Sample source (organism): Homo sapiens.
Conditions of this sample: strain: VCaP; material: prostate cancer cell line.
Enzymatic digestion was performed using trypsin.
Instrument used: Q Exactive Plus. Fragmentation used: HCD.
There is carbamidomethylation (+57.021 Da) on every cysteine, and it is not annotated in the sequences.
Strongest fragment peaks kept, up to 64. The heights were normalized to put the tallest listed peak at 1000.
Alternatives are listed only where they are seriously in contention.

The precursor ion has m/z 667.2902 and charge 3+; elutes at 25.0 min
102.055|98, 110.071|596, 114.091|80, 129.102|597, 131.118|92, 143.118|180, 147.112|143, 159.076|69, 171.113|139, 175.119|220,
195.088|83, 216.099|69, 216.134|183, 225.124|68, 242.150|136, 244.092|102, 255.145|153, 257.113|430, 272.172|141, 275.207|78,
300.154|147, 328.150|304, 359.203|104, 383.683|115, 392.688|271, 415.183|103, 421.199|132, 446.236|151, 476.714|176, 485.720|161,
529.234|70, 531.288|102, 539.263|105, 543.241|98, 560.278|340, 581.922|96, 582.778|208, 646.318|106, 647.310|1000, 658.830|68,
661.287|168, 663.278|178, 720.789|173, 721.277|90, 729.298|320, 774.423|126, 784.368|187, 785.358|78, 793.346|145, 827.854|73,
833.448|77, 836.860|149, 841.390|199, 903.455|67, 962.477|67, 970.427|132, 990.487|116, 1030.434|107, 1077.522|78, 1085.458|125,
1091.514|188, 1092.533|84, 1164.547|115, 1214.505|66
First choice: (+27.99)-IDASKNEEDEGHSNSSPR, strong
Modified residues: formylation on the N-terminus
Calculated mass: 1998.8515 Da
Protein match: Heterogeneous nuclear ribonucleoprotein D0 (HNRNPD, Q14103)
Species: Homo sapiens
Precursor neutral mass: 1998.849 Da
Annotation: 102.055 -> immonium E, 110.071 -> immonium H, 114.091 -> a1, 159.076 -> internal AS, 175.119 -> y1, 195.088 -> internal GH, 216.099 -> internal NE-CO, 216.134 -> internal SK, 244.092 -> internal NE, 255.145 -> y2-NH3, 257.113 -> b2, 272.172 -> y2, 300.154 -> a3, 328.150 -> b3, 359.203 -> y3, 383.683 -> y7-H2O 2+, 392.688 -> y7 2+, 415.183 -> b4, 421.199 -> y8 2+, 446.236 -> y4, 476.714 -> y9-H2O 2+, 485.720 -> y9 2+, 560.278 -> y5, 581.922 -> y16 3+, 647.310 -> y6, 661.287 -> parent-H2O 3+, 729.298 -> y13 2+, 784.368 -> y7, 793.346 -> y14 2+, 827.854 -> y15-H2O 2+, 836.860 -> y15 2+, 841.390 -> y8, 970.427 -> y9, 1030.434 -> b9, 1085.458 -> y10, 1214.505 -> y11